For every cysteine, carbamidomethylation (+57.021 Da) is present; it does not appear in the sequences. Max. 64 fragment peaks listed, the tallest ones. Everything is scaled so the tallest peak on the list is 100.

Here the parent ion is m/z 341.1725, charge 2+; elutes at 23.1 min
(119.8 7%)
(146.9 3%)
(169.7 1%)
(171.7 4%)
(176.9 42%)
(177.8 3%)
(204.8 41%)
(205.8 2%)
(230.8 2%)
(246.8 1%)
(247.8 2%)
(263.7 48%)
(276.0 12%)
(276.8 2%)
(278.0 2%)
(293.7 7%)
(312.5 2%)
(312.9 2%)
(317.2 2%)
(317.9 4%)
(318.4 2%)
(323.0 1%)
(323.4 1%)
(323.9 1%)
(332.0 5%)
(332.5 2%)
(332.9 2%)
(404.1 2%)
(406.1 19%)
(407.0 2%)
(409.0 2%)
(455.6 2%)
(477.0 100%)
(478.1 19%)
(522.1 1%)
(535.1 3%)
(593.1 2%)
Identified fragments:
mz,ion
146.9,y1
278.0,y2
406.1,y4
477.0,y5
204.8,b2
276.0,b3
535.1,b6
176.9,a2
119.8,F immonium
407.0,y4 13C
478.1,y5 13C
Peptide call: GFAGAMK (prob. 0.99)
Theoretical neutral mass: 680.3316 Da; Bonds covered: 4 of 6; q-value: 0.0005; Observed mass: 680.330 Da

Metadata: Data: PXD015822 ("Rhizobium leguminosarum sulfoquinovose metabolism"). The biological material was derived from Rhizobium cf. leguminosarum. Experimental condition: material: whole cell lysate; treatment: sulfoquinovose. The digesting enzyme was trypsin. Acquisition: CID on LTQ Orbitrap Elite. Expect fragment mass errors of up to 0.5 m/z.